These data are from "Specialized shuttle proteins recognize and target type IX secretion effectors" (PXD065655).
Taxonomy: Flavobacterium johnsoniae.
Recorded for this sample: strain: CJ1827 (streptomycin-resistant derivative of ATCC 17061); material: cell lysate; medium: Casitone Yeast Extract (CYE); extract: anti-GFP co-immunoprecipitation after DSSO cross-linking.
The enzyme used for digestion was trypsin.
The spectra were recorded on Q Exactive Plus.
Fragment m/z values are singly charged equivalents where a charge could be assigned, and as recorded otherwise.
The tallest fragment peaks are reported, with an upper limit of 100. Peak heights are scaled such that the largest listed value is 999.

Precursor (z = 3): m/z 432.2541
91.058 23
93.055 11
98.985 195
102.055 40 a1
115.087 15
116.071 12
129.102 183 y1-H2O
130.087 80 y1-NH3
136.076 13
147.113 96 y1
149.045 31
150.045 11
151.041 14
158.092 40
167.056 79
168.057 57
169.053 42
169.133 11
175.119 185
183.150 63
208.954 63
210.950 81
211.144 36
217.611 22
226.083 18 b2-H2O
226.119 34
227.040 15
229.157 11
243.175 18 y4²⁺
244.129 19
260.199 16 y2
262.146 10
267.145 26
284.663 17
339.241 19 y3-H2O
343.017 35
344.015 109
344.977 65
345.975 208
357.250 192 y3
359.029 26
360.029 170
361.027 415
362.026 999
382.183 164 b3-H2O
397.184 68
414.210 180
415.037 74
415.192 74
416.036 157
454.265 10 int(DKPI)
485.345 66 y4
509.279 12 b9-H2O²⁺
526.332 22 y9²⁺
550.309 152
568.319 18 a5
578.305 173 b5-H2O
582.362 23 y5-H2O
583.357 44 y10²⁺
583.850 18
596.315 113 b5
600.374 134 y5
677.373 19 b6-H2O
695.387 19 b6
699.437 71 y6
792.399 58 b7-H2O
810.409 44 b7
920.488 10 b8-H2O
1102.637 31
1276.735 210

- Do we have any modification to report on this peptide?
  Nope.

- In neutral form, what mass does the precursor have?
  1293.740 Da; that is (m/z − 1.00728) times 3.

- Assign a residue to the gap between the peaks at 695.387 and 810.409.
  Delta = 115.022; match: aspartate (D) (residue mass 115.027).

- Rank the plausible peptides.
  ENRPVVDKPIK
Certainty: very high
Not ruled out: none found

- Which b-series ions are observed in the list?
  b5, b6 and b7.